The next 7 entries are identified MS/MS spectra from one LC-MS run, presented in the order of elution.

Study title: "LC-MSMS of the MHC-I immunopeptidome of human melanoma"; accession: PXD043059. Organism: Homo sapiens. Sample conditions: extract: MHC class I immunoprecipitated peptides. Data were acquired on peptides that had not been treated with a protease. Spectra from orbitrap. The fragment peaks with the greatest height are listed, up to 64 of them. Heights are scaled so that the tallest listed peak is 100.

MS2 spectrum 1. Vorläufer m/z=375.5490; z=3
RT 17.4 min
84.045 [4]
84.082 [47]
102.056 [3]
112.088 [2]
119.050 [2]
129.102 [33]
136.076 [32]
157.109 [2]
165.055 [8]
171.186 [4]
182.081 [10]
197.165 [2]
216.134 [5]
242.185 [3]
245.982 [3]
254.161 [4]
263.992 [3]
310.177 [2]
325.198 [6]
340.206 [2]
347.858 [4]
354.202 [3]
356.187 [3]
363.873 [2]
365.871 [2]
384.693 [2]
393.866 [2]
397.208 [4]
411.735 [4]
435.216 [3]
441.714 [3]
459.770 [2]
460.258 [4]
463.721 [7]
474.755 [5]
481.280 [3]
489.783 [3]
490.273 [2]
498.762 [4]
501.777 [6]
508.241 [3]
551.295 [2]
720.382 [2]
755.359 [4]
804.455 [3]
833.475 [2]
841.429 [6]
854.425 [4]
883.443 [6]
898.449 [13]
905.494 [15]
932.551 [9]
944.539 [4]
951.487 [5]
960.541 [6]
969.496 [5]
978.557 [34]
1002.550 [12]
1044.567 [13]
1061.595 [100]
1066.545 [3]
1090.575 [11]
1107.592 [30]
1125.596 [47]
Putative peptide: KLKETQSKY [probable, 90%]
Monoisotopic mass: 1123.6237 Da
Matched intensity: 21%
Bonds covered: 6 of 8
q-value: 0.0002
Observed mass: 1123.625 Da
Fragment assignments:
y1	182.081
y2	310.177
y3	397.208
y6	755.359
y7	883.443
y8^2	498.762
b2	242.185
y4-17	508.241
immonium E-18	84.045
immonium K-17	84.082
immonium E	102.056
immonium Y	136.076

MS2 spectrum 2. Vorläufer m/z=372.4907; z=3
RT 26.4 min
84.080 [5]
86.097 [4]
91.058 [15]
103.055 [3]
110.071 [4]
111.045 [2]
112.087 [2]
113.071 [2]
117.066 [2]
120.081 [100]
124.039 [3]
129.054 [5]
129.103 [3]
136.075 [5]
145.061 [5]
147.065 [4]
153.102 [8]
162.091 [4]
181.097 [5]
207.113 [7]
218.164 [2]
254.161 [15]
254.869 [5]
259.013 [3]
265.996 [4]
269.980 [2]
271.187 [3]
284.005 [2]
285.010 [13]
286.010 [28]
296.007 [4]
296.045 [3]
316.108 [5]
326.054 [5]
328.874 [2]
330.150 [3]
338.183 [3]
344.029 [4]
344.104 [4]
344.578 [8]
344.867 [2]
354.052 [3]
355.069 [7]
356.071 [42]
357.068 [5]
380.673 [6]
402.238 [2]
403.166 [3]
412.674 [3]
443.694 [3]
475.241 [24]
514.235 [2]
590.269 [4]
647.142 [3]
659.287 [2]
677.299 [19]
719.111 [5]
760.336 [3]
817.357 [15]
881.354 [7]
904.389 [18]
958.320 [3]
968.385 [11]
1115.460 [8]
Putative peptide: FSGM(ox)SDHRY [confident, 99%]
Monoisotopic mass: 1114.4502 Da
Matched intensity: 48%
Bonds covered: 7 of 8
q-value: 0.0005
Observed mass: 1114.450 Da
Fragment assignments:
y2	338.183
y3	475.241
y4	590.269
y5	677.299
y6^2	412.674
y7	881.354
y8	968.385
y5-18	659.287
y5-18^2	330.150
y6-64	760.336
y6-64^2	380.673
y7-64	817.357
y8-64	904.389
a2	207.113
precursor	1115.460
immonium H	110.071
immonium R-17	112.087
immonium F	120.081
immonium Y	136.075

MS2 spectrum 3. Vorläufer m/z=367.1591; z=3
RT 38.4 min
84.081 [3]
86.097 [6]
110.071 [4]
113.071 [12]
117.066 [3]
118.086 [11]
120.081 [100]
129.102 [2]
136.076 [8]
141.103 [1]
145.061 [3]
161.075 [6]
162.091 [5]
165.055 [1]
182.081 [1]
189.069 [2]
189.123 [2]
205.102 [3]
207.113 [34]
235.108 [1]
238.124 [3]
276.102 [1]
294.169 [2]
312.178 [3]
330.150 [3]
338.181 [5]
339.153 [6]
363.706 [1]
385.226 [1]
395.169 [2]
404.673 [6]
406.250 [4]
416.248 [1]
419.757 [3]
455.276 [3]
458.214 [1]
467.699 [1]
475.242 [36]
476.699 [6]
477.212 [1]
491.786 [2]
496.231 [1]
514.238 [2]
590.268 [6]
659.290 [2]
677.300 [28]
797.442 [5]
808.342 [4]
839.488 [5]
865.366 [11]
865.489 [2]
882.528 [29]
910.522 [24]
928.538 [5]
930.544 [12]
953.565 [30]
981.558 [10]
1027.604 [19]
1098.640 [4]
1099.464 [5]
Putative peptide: FSGMSDHRY [confident, 99%]
Monoisotopic mass: 1098.4553 Da
Matched intensity: 58%
Bonds covered: 8 of 8
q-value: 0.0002
Observed mass: 1098.455 Da
Fragment assignments:
y1	182.081
y2	338.181
y3	475.242
y3^2	238.124
y4	590.268
y5	677.300
y5^2	339.153
y6	808.342
y6^2	404.673
y7	865.366
y8^2	476.699
b2	235.108
y3-17	458.214
y5-18	659.290
y5-18^2	330.150
y8-18^2	467.699
a2	207.113
precursor	1099.464
int SG-28	117.066
int SG	145.061
int GM-28	161.075
int GM	189.069
int SGM	276.102
int HR	294.169
immonium H	110.071
immonium F	120.081
immonium Y	136.076

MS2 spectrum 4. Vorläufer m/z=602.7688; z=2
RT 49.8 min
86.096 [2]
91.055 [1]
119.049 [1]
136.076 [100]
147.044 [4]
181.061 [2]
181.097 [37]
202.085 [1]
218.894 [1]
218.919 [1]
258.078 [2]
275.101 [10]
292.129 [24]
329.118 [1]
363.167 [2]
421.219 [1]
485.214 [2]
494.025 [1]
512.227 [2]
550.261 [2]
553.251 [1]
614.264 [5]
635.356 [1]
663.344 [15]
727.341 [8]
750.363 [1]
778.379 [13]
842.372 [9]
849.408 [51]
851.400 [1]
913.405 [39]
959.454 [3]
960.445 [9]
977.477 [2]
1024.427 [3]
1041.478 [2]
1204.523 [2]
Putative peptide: YQADIERM(ox)Y [confident, 99%]
Monoisotopic mass: 1203.5230 Da
Matched intensity: 81%
Bonds covered: 8 of 8
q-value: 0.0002
Observed mass: 1203.523 Da
Fragment assignments:
y2	329.118
y3	485.214
y4	614.264
y5	727.341
y6	842.372
y7	913.405
y8	1041.478
b2	292.129
b3	363.167
b8^2	512.227
y3-64	421.219
y4-64	550.261
y5-64	663.344
y6-64	778.379
y7-64	849.408
y8-17	1024.427
b2-17	275.101
b8-64	959.454
precursor	1204.523
immonium L/I	86.096
immonium Y	136.076

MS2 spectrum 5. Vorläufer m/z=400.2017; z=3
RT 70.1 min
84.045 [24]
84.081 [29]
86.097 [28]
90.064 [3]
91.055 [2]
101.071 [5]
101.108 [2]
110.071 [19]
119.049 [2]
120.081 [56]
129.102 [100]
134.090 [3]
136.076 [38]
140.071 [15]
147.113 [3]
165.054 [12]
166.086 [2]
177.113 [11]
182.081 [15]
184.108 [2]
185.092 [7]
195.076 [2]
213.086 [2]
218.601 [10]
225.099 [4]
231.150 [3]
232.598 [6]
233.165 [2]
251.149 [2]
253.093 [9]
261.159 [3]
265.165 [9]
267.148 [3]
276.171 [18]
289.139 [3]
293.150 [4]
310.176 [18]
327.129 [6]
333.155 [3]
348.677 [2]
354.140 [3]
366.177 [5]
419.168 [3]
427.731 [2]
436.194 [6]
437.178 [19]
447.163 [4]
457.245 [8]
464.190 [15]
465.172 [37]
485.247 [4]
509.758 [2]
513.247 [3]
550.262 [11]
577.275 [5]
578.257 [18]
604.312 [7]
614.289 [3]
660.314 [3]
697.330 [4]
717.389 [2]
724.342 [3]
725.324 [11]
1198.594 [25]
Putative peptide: QTDHLFFKY [confident, 99%]
Monoisotopic mass: 1197.5819 Da
Matched intensity: 64%
Bonds covered: 7 of 8
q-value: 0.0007
Observed mass: 1197.583 Da
Fragment assignments:
y1	182.081
y2	310.176
y3	457.245
y4	604.312
y5	717.389
y6^2	427.731
y7^2	485.247
y2-17	293.150
b2-17	213.086
b3-18	327.129
b4-18	464.190
b4-17	465.172
b4-18^2	232.598
b5-18	577.275
b5-17	578.257
b5-18^2	289.139
b6-18	724.342
b6-17	725.324
a1	101.071
precursor	1198.594
int DH-28	225.099
int LF-28	233.165
int HL	251.149
int DH	253.093
int LF	261.159
int FK	276.171
int TDH	354.140
int DHL	366.177
int DHLF	513.247
immonium Q-17	84.045
immonium K-17	84.081
immonium L/I	86.097
immonium K	101.108
immonium H	110.071
immonium F	120.081
immonium Y	136.076

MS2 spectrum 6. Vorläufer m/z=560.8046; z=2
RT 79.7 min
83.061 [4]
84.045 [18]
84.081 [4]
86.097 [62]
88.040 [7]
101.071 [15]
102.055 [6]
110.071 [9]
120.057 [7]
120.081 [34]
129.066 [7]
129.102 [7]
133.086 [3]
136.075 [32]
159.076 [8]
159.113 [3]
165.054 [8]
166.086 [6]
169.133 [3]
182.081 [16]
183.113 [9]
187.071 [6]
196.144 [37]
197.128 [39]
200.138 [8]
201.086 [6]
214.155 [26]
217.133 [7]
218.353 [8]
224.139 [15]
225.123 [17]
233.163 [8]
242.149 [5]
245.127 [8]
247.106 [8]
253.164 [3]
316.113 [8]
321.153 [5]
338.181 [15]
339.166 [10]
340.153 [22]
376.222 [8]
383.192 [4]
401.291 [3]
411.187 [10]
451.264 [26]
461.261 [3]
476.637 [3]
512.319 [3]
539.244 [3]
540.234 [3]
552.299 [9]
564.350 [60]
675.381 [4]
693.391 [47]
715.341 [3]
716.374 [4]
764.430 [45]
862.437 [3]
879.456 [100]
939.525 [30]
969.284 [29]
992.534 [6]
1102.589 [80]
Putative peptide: QLDAELLRY [confident, 99%]
Monoisotopic mass: 1119.5924 Da
Matched intensity: 63%
Bonds covered: 8 of 8
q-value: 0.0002
Observed mass: 1119.595 Da
Fragment assignments:
y1	182.081
y2	338.181
y3	451.264
y4	564.350
y5	693.391
y6	764.430
y7	879.456
y8	992.534
b2	242.149
b8	939.525
y2-17	321.153
y5-18	675.381
y7-17	862.437
b2-18	224.139
b2-17	225.123
b3-18	339.166
b3-17	340.153
b4-17	411.187
b5-18	539.244
b5-17	540.234
b8-18^2	461.261
a1	101.071
a2	214.155
int DA-28	159.076
int DA	187.071
int AE	201.086
int DAE	316.113
int ELLR	512.319
immonium E-18	84.045
immonium L/I	86.097
immonium D	88.040
immonium E	102.055
immonium Y	136.075

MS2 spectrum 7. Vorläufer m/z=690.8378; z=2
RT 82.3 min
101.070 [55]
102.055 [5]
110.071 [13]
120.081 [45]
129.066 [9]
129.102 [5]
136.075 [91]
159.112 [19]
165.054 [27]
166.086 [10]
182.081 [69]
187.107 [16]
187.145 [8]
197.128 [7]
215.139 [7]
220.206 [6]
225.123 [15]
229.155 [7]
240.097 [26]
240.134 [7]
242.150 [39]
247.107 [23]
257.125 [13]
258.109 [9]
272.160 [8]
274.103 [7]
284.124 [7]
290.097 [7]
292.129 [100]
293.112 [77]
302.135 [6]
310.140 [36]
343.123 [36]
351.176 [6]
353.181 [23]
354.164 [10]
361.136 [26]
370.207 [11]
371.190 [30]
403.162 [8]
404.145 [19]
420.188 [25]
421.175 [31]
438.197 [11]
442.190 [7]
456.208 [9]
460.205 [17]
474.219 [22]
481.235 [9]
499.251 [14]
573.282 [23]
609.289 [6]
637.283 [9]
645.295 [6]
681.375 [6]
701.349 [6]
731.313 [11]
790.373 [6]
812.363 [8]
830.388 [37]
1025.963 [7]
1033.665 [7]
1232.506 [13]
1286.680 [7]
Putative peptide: VSDSALQELQQY [confident, 99%]
Monoisotopic mass: 1379.6569 Da
Matched intensity: 62%
Bonds covered: 9 of 11
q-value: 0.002
Observed mass: 1379.661 Da
Fragment assignments:
y1	182.081
y2	310.140
y3	438.197
b2	187.107
b3	302.135
b5	460.205
b6	573.282
b7	701.349
b8	830.388
y2-18	292.129
y2-17	293.112
y3-18	420.188
y3-17	421.175
y6-18	790.373
b3-18	284.124
b5-18	442.190
a2	159.112
int SAL	272.160
int DSA	274.103
int SDS	290.097
int LQE-18	353.181
int SDSA	361.136
int LQQ	370.207
int LQE	371.190
int QELQ	499.251
immonium Q	101.070
immonium E	102.055
immonium Y	136.075